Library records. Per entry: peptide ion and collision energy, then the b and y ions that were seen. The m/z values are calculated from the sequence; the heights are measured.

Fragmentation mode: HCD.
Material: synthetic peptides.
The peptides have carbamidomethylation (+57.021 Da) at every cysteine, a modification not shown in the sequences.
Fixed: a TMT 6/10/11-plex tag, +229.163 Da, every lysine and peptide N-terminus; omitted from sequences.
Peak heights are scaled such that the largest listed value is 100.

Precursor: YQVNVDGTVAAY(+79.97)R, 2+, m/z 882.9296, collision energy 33
175.119[41%] <y1>,
393.234[42%] <b1>,
418.149[6%] <y2>,
489.186[5%] <y3>,
521.292[43%] <b2>,
560.223[18%] <y4>,
620.361[24%] <b3>,
659.291[29%] <y5>,
734.403[26%] <b4>,
817.360[100%] <y7>,
833.472[21%] <b5>,
932.387[17%] <y8>,
948.499[79%] <b6>,
1005.520[7%] <b7>,
1031.456[7%] <y9>,
1145.499[22%] <y10>,
1205.636[17%] <b9>,
1244.567[15%] <y11>,
1372.626[6%] <y12>,
1590.740[15%] <b12>

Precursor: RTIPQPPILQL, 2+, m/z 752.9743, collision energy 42
132.102[4%] <y1>,
260.160[5%] <y2>,
373.245[1%] <y3>,
386.271[7%] <b1>,
413.261[72%] <b5 2+>,
461.787[100%] <b6 2+>,
487.319[6%] <b2>,
510.314[45%] <b7 2+>,
566.856[18%] <b8 2+>,
583.381[20%] <y5>,
600.403[9%] <b3>,
623.398[4%] <b9 2+>,
680.434[11%] <y6>,
697.456[5%] <b4>,
808.493[12%] <y7>,
825.514[33%] <b5>,
1132.704[4%] <b8>,
1245.788[1%] <b9>

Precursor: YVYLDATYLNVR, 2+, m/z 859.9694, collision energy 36
175.119[40%] <y1>,
274.187[9%] <y2>,
388.230[7%] <y3>,
393.234[98%] <b1>,
492.302[58%] <b2>,
501.314[8%] <y4>,
655.365[39%] <b3>,
664.378[7%] <y5>,
765.425[7%] <y6>,
768.449[17%] <b4>,
836.462[100%] <y7>,
883.476[48%] <b5>,
951.489[18%] <y8>,
954.513[15%] <b6>,
1055.561[19%] <b7>,
1064.573[17%] <y9>,
1218.624[5%] <b8>,
1227.637[32%] <y10>,
1326.705[25%] <y11>,
1331.708[3%] <b9>,
1445.751[3%] <b10>,
1544.820[2%] <b11>

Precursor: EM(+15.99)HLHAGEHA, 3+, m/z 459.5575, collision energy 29
227.114[45%] <y2>,
311.141[100%] <y6 2+>,
322.157[61%] <b3 2+>,
356.156[6%] <y3>,
359.213[18%] <b1>,
367.683[27%] <y7 2+>,
378.699[15%] <b4 2+>,
413.178[33%] <y4>,
436.212[24%] <y8 2+>,
447.229[33%] <b5 2+>,
482.747[18%] <b6 2+>,
484.215[73%] <y5>,
506.248[21%] <b2>,
509.730[3%] <y9 2+>,
511.258[24%] <b7 2+>,
575.779[97%] <b8 2+>,
621.274[67%] <y6>,
643.307[64%] <b3>,
644.309[18%] <b9 2+>,
734.358[9%] <y7>,
756.391[21%] <b4>

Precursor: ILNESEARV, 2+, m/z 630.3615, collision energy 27
274.187[2%] <y2>,
343.254[29%] <b1>,
345.224[100%] <y3>,
456.338[9%] <b2>,
474.267[2%] <y4>,
561.299[20%] <y5>,
570.381[5%] <b3>,
571.822[39%] <b8 2+>,
690.342[2%] <y6>,
699.424[19%] <b4>,
804.385[6%] <y7>,
915.498[37%] <b6>,
917.469[16%] <y8>,
986.536[4%] <b7>

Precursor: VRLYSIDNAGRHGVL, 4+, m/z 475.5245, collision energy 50
132.102[36%] <y1>,
231.170[14%] <y2>,
243.174[49%] <b2 2+>,
299.716[9%] <b3 2+>,
329.239[25%] <b1>,
381.247[24%] <b4 2+>,
424.763[58%] <b5 2+>,
481.305[12%] <b6 2+>,
485.340[8%] <b2>,
492.282[3%] <b11 3+>,
538.819[100%] <b7 2+>,
595.840[32%] <b8 2+>,
598.424[3%] <b3>,
631.359[6%] <b9 2+>,
638.373[11%] <y6>,
659.869[11%] <b10 2+>,
761.487[4%] <b4>,
848.519[11%] <b5>,
1076.630[9%] <b7>

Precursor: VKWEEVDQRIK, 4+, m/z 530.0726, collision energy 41
323.234[2%] <y3 2+>,
329.239[8%] <b1>,
343.752[6%] <b2 2+>,
376.276[31%] <y1>,
387.263[100%] <y4 2+>,
436.792[4%] <b3 2+>,
489.360[19%] <y2>,
494.311[3%] <y6 2+>,
501.313[12%] <b4 2+>,
543.644[1%] <b9 3+>,
558.832[2%] <y7 2+>,
565.834[19%] <b5 2+>,
597.017[1%] <y10 3+>,
615.368[9%] <b6 2+>,
623.354[2%] <y8 2+>,
672.882[39%] <b7 2+>,
736.911[2%] <b8 2+>,
773.519[2%] <y4>,
871.504[2%] <b10 2+>,
1431.779[1%] <y9>

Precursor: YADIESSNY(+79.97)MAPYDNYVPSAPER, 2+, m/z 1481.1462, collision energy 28
175.119[7%] <y1>,
393.234[9%] <b1>,
401.214[25%] <y3>,
464.271[8%] <b2>,
472.251[5%] <y4>,
579.298[37%] <b3>,
656.336[100%] <y6>,
692.382[12%] <b4>,
755.405[10%] <y7>,
821.424[20%] <b5>,
908.456[8%] <b6>,
918.468[6%] <y8>,
995.488[5%] <b7>,
1032.511[27%] <y9>,
1109.531[7%] <b8>,
1147.538[2%] <y10>,
1407.654[3%] <y12>

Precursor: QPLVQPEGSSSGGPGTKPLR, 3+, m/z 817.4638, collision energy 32
175.119[11%] <y1>,
358.229[100%] <b1>,
371.760[1%] <y4 2+>,
385.256[11%] <y3>,
455.282[3%] <b2>,
499.321[7%] <y7 2+>,
527.832[6%] <y8 2+>,
556.343[6%] <y9 2+>,
568.366[23%] <b3>,
599.859[5%] <y10 2+>,
643.375[5%] <y11 2+>,
667.434[34%] <b4>,
686.891[4%] <y12 2+>,
715.402[21%] <y13 2+>,
742.514[2%] <y4>,
779.923[2%] <y14 2+>,
795.493[48%] <b5>,
828.449[52%] <y15 2+>,
843.561[1%] <y5>,
892.479[10%] <y16 2+>,
900.583[2%] <y6>,
942.013[9%] <y17 2+>,
997.636[6%] <y7>,
1021.588[6%] <b7>,
1033.568[5%] <b17 2+>,
1047.081[55%] <y19 2+>,
1054.657[3%] <y8>,
1078.609[1%] <b8>,
1138.636[6%] <b19 2+>,
1165.641[2%] <b9>,
1198.711[5%] <y10>,
1252.673[1%] <b10>,
1285.743[5%] <y11>,
1372.775[3%] <y12>,
1429.796[6%] <y13>,
1453.748[2%] <b13>,
1558.839[2%] <y14>,
1655.891[12%] <y15>,
1783.950[2%] <y16>

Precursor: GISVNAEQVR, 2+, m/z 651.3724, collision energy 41
175.119[100%] <y1>,
274.187[13%] <y2>,
287.192[53%] <b1>,
400.276[35%] <b2>,
402.246[38%] <y3>,
487.308[61%] <b3>,
531.289[7%] <y4>,
586.376[44%] <b4>,
602.326[11%] <y5>,
700.419[72%] <b5>,
716.369[16%] <y6>,
771.456[40%] <b6>,
815.437[11%] <y7>,
900.499[51%] <b7>,
902.469[35%] <y8>,
1015.553[11%] <y9>,
1028.557[21%] <b8>

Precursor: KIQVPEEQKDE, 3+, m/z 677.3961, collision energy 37
294.218[10%] <b1 2+>,
350.760[16%] <b2 2+>,
414.789[100%] <b3 2+>,
464.323[22%] <b4 2+>,
552.275[4%] <y7 2+>,
577.371[4%] <b6 2+>,
587.428[7%] <b1>,
620.345[7%] <y3>,
641.892[3%] <b7 2+>,
700.512[5%] <b2>,
705.922[1%] <b8 2+>,
748.404[6%] <y4>,
828.571[12%] <b3>,
877.446[6%] <y5>,
927.639[6%] <b4>,
1006.489[4%] <y6>,
1103.542[22%] <y7>,
1202.610[2%] <y8>

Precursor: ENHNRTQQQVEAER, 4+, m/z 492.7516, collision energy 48
175.119[100%] <y1>,
304.162[14%] <y2>,
305.661[15%] <b3 2+>,
327.840[5%] <b6 3+>,
359.213[48%] <b1>,
362.682[13%] <b4 2+>,
370.526[10%] <b7 3+>,
375.199[56%] <y3>,
413.213[5%] <b8 3+>,
440.733[16%] <b5 2+>,
473.256[57%] <b2>,
491.257[16%] <b6 2+>,
504.241[58%] <y4>,
555.286[28%] <b7 2+>,
603.310[21%] <y5>,
610.315[11%] <b3>,
619.315[11%] <b8 2+>,
683.345[2%] <b9 2+>,
724.358[5%] <b4>,
731.368[3%] <y6>